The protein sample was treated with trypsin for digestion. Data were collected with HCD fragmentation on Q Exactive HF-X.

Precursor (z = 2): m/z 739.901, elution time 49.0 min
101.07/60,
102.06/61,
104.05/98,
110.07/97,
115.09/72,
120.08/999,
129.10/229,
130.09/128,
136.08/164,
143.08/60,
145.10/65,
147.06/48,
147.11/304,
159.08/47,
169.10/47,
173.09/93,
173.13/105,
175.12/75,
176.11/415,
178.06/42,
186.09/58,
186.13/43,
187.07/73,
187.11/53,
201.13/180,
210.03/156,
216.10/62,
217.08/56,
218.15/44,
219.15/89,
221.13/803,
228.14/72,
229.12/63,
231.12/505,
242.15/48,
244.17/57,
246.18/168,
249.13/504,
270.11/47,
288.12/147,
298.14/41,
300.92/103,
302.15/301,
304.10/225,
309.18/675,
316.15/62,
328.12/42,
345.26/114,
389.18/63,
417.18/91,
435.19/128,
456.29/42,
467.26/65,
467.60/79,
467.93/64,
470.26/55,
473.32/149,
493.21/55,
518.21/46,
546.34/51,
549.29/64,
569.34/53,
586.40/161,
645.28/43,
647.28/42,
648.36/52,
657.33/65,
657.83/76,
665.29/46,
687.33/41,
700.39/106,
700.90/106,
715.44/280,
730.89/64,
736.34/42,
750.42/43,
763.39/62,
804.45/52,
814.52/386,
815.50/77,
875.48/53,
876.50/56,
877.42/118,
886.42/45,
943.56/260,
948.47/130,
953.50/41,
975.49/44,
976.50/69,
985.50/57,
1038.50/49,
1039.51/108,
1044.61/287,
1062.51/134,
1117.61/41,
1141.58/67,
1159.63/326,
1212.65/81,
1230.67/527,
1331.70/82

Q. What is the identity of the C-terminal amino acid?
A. K, that is, lysine.

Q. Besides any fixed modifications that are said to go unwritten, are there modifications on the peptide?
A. No.

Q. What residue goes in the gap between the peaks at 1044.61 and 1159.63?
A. A residue mass of 115.03, that of aspartate (D), matches the observed gap of 115.02.

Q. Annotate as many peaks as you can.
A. y1 +K at 147.11; y2 +V at 246.18; y3 +V at 345.26; y4 +Q at 473.32; y5 +L at 586.40; y6 +E at 715.44; y7 +V at 814.52; y8 +E at 943.56; y9 +T at 1044.61; y10 +D at 1159.63; y11 +A at 1230.67; b2 +FT at 249.13; b4 +AD at 435.19; b6 +TE at 665.29; y1-H2O at 129.10; y1-NH3 at 130.09; y4-NH3 at 456.29; y11-H2O at 1212.65; b2-H2O at 231.12; b3-H2O at 302.15; b4-H2O at 417.18; b6-H2O at 647.28; a2 at 221.13; int(TA-CO) at 145.10; int(AD-CO) at 159.08; int(TA) at 173.09; int(AD) at 187.07; int(EV-CO) at 201.13; int(DT) at 217.08; int(QV) at 228.14; int(EV) at 229.12; int(LQ) at 242.15; int(TAD-H2O) at 270.11; int(TAD) at 288.12; int(VELQ) at 470.26; imm. Q at 101.07; imm. E at 102.06; imm. F at 120.08

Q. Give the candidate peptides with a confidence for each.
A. FTADTEVELQVVK, 0.99

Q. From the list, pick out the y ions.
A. y1, y2, y3, y4, y5, y6, y7, y8, y9, y10 and y11.

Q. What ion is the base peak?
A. m/z 120.08 is imm. F: the immonium ion of phenylalanine.

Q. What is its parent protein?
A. Formate--tetrahydrofolate ligase (fhs, A0AB35FYW7, Leuconostoc gelidum), residues 380 to 392.